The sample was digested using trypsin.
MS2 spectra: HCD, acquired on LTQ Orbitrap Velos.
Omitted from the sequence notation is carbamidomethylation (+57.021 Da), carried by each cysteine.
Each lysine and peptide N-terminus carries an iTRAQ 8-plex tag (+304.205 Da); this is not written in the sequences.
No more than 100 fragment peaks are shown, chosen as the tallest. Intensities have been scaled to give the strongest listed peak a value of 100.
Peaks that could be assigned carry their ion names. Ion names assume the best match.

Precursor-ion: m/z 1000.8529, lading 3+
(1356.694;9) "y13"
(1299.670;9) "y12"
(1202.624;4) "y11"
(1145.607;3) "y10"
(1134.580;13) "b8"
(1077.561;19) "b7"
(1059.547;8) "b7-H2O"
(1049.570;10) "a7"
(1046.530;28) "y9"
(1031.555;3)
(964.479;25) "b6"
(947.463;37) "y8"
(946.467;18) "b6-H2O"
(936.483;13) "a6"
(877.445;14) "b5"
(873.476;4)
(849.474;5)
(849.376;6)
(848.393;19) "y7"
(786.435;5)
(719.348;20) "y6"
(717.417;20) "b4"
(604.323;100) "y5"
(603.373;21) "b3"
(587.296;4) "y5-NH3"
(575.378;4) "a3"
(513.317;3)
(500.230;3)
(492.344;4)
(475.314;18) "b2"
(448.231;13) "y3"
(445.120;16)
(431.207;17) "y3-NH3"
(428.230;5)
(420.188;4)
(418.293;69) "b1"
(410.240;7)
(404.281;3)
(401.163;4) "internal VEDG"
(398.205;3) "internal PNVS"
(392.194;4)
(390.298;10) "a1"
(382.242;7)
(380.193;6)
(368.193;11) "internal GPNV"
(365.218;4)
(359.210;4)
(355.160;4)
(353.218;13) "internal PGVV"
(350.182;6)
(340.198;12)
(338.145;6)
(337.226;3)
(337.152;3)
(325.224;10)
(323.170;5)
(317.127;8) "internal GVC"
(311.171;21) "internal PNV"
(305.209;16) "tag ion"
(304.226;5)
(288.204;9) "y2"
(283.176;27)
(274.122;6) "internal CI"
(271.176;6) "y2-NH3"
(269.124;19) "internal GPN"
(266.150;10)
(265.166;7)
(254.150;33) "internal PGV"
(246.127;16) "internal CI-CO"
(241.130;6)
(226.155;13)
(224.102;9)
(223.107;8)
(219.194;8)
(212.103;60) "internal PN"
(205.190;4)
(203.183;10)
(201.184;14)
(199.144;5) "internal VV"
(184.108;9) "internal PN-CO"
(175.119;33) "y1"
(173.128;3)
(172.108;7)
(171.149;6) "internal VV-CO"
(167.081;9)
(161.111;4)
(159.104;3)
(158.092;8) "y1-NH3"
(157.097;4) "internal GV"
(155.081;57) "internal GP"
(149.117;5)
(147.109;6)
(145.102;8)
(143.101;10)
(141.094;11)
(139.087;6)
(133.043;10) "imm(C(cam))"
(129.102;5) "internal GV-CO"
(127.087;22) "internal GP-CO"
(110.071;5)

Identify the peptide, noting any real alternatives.
- IGQNCSIGPNVSLGPGVVVEDGVCIR	very strong

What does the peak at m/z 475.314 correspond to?
What appears at m/z 475.314 is b2, namely the first 2 residues (IG), charge 1+.

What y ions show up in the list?
y1, y2, y3, y5, y6, y7, y8, y9, y10, y11, y12 and y13.